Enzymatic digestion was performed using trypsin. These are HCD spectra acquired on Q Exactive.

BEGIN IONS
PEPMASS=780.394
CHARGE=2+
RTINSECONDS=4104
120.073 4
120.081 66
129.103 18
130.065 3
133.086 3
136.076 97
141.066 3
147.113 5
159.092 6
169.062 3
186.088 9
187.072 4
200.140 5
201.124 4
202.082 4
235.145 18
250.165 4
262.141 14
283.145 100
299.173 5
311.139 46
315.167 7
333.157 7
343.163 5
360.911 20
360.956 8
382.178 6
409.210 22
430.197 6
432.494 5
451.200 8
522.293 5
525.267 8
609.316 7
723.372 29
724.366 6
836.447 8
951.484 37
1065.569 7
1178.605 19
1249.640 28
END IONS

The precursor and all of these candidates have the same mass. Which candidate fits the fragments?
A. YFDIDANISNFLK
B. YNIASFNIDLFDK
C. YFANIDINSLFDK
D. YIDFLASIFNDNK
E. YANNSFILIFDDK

C, i.e. YFANIDINSLFDK. The b and y ion matches total 3 for A, 4 for B, 12 for C, 2 for D and 2 for E.

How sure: very high, 99%
Peak labels: 120.081 [F immonium], 129.103 [y(1)-H2O+], 136.076 [Y immonium], 147.113 [y(1)+], 186.088 [AN internal], 201.124 [SL internal], 202.082 [NS internal], 262.141 [y(2)+], 283.145 [a(2)+], 299.173 [ANI internal], 311.139 [b(2)+], 315.167 [INS internal], 333.157 [FAN internal], 343.163 [NID internal], 382.178 [b(3)+], 409.210 [y(3)+], 430.197 [DINS internal], 522.293 [y(4)+], 609.316 [y(5)+], 723.372 [y(6)+], 836.447 [y(7)+], 951.484 [y(8)+], 1178.605 [y(10)+], 1249.640 [y(11)+]